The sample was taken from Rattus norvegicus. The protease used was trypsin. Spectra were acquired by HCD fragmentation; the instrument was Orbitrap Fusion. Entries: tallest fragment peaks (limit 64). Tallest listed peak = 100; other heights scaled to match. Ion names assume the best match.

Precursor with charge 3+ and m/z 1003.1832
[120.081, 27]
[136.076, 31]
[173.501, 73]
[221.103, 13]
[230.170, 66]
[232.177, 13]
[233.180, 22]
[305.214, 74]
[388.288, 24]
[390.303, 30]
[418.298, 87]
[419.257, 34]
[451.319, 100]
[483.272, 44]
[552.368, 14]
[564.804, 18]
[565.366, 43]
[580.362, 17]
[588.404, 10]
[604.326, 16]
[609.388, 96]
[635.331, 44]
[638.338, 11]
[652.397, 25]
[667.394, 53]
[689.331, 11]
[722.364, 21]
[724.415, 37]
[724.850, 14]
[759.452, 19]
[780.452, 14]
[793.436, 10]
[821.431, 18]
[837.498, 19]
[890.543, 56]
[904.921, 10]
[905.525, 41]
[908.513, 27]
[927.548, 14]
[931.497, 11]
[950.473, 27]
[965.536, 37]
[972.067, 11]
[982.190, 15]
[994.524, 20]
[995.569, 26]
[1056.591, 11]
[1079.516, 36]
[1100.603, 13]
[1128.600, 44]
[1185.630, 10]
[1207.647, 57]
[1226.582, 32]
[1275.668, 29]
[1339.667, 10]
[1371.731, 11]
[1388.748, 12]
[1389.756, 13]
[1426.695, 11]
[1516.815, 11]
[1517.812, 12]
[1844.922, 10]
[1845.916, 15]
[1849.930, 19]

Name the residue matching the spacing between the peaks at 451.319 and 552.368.
The match is threonine (T): gap 101.049, residue mass 101.048.

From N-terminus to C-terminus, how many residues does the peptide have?
A total of 21 residues.

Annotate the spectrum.
451.319 [y1 +K[TMTpro]], 552.368 [y2 +T], 609.388 [y3 +G], 724.415 [y4 +D], 837.498 [y5 +I], 419.257 [y5²⁺], 995.569 [y7 +GT], 1207.647 [y9 +PD], 604.326 [y9²⁺], 418.298 [b1 +[TMTpro]-L], 565.366 [b2 +F], 652.397 [b3 +S], 780.452 [b4 +Q], 908.513 [b5 +Q], 965.536 [b6 +G], 1128.600 [b7 +Y], 1275.668 [b8 +F], 1388.748 [b9 +L], 1516.815 [b10 +Q], 1371.731 [b9-NH3], 390.303 [a1], 1100.603 [a7], 120.081 [F immonium], 136.076 [Y immonium], 305.214 [whole tag], 1389.756 [b9 iso1], 1517.812 [b10 iso1]

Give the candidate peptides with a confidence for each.
[TMTpro]-LFSQQGYFLQM[Oxidation]HPDGTIDGTK[TMTpro] 99%